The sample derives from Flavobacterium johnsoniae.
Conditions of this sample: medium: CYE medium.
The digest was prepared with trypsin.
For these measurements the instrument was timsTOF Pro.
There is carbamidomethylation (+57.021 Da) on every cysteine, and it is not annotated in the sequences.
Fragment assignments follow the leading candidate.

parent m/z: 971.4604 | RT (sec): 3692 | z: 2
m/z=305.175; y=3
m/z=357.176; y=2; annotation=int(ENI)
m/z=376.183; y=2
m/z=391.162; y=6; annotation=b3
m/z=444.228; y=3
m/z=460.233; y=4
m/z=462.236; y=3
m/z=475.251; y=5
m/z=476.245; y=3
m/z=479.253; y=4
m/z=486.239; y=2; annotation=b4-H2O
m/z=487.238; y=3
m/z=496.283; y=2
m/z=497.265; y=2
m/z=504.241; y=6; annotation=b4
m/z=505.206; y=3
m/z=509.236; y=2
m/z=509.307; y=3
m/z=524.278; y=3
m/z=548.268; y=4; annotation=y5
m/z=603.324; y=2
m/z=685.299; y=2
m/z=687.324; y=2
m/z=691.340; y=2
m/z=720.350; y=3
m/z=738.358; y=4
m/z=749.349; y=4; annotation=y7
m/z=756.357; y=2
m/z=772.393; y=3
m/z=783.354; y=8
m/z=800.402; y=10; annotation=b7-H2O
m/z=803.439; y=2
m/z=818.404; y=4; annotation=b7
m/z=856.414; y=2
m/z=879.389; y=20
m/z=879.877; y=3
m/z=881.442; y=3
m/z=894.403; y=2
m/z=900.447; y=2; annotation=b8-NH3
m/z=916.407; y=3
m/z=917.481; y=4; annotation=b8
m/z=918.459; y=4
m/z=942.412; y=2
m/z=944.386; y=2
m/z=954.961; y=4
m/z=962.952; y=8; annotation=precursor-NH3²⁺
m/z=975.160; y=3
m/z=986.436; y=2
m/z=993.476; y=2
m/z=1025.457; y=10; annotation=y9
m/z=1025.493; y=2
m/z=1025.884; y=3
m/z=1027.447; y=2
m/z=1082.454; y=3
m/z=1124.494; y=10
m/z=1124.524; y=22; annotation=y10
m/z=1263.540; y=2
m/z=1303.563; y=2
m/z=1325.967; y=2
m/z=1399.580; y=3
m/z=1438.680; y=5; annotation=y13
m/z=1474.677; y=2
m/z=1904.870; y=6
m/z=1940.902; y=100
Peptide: FENINTVVFENSNEASK, probable, 90%
Mods: none
Elemental formula: C84H128N22O31
Mass error: -2.7 ppm
Matched intensity: 25%
Backbone bonds with an ion: 6 of 16
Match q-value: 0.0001
Protein match: Glucosamine-6-phosphate deaminase (SAMN05444388_105128, A0A1M5NVX4)
Position in protein: 16-32
Precursor neutral mass: 1940.906 Da
Order taken from the database: F1-N3, N5-V7, F9-E10, N11-S12, N13-K17